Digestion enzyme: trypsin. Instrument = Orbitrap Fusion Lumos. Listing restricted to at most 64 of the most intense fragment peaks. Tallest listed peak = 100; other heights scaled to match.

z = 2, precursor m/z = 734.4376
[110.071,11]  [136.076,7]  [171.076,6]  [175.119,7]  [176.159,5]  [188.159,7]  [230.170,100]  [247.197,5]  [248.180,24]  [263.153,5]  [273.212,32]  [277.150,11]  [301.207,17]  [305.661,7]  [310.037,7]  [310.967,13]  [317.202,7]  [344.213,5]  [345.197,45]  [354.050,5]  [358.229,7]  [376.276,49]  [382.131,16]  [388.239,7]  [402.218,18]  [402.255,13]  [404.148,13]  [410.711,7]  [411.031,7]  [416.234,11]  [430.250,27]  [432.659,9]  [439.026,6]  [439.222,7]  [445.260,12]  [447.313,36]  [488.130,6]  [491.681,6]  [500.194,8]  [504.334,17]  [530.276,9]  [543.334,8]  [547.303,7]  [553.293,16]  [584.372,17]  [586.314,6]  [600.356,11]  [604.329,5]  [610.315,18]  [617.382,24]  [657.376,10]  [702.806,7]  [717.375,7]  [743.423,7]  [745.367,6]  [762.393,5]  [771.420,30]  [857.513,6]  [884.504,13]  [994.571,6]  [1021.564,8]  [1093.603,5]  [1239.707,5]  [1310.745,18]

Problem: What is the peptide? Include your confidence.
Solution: [TMT6plex]-AELGGNIHAK[TMT6plex]
Match confidence: 99%

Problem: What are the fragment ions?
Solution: 110.07: Imm-H, 230.17: tag ion, 273.21: a1, 301.21: b1, 376.28: y1, 402.26: a2, 430.25: b2, 447.31: y2, 543.33: b3, 584.37: y3, 600.36: b4, 657.38: b5, 743.42: a6, 771.42: b6, 884.50: b7, 1021.56: b8

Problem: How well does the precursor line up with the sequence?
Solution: By calculation the m/z is 734.4378, which means an error of -0.3 ppm.

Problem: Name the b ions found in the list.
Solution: b1, b2, b3, b4, b5, b6, b7 and b8.

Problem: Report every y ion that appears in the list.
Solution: y1, y2 and y3.

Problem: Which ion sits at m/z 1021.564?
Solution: The ion at m/z 1021.564 is b8, corresponding to the first 8 residues (AELGGNIH), charge 1+.